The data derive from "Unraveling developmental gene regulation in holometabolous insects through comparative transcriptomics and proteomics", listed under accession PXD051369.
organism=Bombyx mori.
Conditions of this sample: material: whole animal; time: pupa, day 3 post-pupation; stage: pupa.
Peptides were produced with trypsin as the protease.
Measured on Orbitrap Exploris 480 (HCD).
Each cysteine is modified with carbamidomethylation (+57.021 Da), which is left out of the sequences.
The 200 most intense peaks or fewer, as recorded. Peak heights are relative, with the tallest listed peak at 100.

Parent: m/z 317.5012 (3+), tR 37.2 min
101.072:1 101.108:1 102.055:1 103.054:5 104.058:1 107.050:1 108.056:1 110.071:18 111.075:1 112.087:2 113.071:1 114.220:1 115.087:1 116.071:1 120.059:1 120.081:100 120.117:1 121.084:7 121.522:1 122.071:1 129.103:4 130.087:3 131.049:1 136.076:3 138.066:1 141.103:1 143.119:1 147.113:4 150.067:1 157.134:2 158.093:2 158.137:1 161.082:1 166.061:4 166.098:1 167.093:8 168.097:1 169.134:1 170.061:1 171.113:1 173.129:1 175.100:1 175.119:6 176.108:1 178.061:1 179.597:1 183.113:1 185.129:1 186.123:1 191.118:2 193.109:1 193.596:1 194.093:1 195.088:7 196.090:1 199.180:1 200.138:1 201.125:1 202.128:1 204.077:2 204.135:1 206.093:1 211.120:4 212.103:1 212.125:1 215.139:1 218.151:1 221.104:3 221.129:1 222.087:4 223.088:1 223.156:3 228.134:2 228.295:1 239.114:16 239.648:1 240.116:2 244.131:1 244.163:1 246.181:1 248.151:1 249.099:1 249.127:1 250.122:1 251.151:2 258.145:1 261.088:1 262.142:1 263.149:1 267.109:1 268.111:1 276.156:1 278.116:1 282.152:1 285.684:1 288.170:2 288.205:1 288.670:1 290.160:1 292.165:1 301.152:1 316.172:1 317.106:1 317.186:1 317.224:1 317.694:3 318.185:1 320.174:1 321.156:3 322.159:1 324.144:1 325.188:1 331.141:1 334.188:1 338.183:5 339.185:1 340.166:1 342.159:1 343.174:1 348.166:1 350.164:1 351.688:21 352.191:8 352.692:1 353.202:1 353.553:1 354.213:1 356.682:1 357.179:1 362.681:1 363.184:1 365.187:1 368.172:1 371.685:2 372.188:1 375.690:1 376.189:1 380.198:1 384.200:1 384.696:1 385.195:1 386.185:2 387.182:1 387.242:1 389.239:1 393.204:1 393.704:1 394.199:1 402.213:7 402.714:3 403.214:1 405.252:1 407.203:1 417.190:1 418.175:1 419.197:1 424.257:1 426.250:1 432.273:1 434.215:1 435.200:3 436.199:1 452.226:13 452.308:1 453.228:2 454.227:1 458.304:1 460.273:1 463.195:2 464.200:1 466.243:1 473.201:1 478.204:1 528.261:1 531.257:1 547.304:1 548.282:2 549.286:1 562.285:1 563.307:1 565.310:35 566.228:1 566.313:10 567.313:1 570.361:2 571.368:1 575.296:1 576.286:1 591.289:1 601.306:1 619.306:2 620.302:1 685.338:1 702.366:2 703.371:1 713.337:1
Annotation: 120.081 immonium F, 565.310 y4, 351.688 y5^2+, 110.071 immonium H, 239.114 int. TH, 452.226 y3, 566.313 y4 isotope, 352.191 y5^2+ isotope, 402.213 y6^2+, 121.084 immonium F isotope, 175.119 y1, 338.183 y2, 211.120 int. TH-CO, 221.104 int. TH-H2O, 136.076 immonium Y, 321.156 y2-NH3, 402.714 y6^2+ isotope, 435.200 y3-NH3, 223.156 int. HL-CO, 453.228 y3 isotope, 158.093 y1-NH3, 548.282 y4-NH3, 386.185 b3, 251.151 int. HL, 240.116 int. TH isotope, 702.366 y5, 228.134 int. LN, 112.087 immonium R-NH3, 567.313 y4 2nd isotope, 368.172 b3-H2O, 343.174 y5-NH3^2+, 393.204 y6-H2O^2+, 352.692 y5^2+ 2nd isotope, 703.371 y5 isotope, 339.185 y2 isotope, 111.075 immonium H isotope, 278.116 int. NY, 549.286 y4-NH3 isotope, 322.159 y2-NH3 isotope, 434.215 y3-H2O, 454.227 y3 2nd isotope, 466.243 int. THLN, 212.125 int. TH-CO isotope, 685.338 y5-NH3, 320.174 y2-H2O, 221.129 a2, 193.596 b3^2+, 403.214 y6^2+ 2nd isotope, 249.127 b2, 200.138 int. LN-CO, 528.261 int. HLNY, 161.082 y2-NH3^2+
Best hit: FTHLNYR (prob. 0.99)
Modified residues: none
Precursor mass error: +5.0 ppm
Cleavages seen: 6 of 6
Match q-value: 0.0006